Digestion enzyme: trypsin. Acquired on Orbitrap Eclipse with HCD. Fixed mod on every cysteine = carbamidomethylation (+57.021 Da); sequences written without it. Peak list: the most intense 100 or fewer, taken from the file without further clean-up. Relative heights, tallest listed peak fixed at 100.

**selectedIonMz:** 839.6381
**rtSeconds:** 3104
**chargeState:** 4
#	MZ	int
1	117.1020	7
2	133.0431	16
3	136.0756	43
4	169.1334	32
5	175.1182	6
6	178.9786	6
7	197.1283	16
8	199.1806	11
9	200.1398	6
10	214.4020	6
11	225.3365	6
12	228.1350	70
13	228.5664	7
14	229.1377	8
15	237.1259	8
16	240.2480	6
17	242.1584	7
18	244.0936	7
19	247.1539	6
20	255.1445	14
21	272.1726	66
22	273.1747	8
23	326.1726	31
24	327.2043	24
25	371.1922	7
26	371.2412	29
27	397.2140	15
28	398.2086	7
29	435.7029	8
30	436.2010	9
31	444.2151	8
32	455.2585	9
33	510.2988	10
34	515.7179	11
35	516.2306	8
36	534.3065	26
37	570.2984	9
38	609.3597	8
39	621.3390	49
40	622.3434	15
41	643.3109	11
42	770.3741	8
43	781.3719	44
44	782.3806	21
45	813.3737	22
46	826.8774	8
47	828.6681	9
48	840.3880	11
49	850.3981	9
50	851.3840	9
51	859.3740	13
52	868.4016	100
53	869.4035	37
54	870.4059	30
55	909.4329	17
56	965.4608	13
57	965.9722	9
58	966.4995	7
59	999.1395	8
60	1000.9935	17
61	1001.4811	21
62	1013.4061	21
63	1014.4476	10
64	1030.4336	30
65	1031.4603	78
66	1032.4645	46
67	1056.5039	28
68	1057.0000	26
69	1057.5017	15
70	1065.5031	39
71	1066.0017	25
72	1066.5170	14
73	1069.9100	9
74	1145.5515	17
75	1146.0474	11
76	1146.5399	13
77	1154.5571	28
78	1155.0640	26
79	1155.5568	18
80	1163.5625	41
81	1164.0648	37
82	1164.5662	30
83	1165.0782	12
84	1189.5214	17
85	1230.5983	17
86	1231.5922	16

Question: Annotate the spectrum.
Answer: 175.12 y1 | 272.17 y2 | 371.24 y3 | 534.31 y4 | 621.34 y5 | 781.37 y6 | 868.40 y7 | 1031.46 y8 | 516.23 y8(2+) | 1189.52 y10 | 859.37 y15(2+) | 965.46 y17(2+) | 1000.99 y18(2+) | 1065.50 y19(2+) | 1163.56 y21(2+) | 228.14 b2 | 327.20 b3 | 455.26 b4 | 570.30 b5 | 813.37 b7 | 1030.43 b9 | 255.14 y2-NH3 | 850.40 y7-H2O | 851.38 y7-NH3 | 1014.45 y8-NH3 | 1056.50 y19-H2O(2+) | 1154.56 y21-H2O(2+) | 1013.41 b9-NH3 | 200.14 a2 | 169.13 int PV-CO | 197.13 int PV | 244.09 int QD | 326.17 int PVE | 609.36 int PVEALV | 133.04 immonium C(cam) | 136.08 immonium Y | 229.14 b2 iso1 | 273.17 y2 iso1 | 622.34 y5 iso1 | 782.38 y6 iso1 | 869.40 y7 iso1 | 870.41 y7 iso2 | 1032.46 y8 iso1 | 1057.00 y19-H2O(2+) iso1 | 1057.50 y19-H2O(2+) iso2 | 1066.00 y19(2+) iso1 | 1155.06 y21-H2O(2+) iso1 | 1155.56 y21-H2O(2+) iso2 | 1164.06 y21(2+) iso1 | 1164.57 y21(2+) iso2

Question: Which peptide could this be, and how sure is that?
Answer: VQVQDNEGCPVEALVKDNGNGTYSCSYVPR, 99%